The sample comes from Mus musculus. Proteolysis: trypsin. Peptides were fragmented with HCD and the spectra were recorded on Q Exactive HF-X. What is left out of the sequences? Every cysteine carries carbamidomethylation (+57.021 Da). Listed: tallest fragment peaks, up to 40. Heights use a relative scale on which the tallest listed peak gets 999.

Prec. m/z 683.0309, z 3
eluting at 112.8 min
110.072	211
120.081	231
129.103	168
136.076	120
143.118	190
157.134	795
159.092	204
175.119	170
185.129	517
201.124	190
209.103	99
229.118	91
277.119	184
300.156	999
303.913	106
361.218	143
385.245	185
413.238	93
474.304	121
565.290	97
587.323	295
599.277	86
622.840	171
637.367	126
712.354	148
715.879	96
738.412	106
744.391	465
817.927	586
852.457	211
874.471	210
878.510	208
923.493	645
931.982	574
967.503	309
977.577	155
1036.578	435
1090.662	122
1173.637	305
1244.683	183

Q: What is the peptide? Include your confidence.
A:
1) LADLFGWAHLANTYISVR - 99%

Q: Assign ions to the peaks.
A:
- 175.119: y1
- 361.218: y3
- 474.304: y4
- 637.367: y5
- 738.412: y6
- 852.457: y7
- 923.493: y8
- 1036.578: y9
- 1173.637: y10
- 587.323: y10^2
- 1244.683: y11
- 622.840: y11^2
- 715.879: y12^2
- 744.391: y13^2
- 817.927: y14^2
- 874.471: y15^2
- 931.982: y16^2
- 967.503: y17^2
- 185.129: b2
- 300.156: b3
- 413.238: b4
- 157.134: a2
- 385.245: a4
- 201.124: internal IS
- 209.103: internal AH
- 229.118: internal DL
- 110.072: immonium H
- 120.081: immonium F
- 136.076: immonium Y
- 159.092: immonium W

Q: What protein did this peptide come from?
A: Gamma-adducin (Add3, Q9QYB5), residues 147 to 164.

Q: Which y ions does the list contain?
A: y1, y3, y4, y5, y6, y7, y8, y9, y10, y11, y12, y13, y14, y15, y16 and y17.

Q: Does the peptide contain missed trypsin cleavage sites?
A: Missed sites: 0.

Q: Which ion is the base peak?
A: The identity of the m/z 300.156 peak is b3: the first 3 residues (LAD), charge 1+.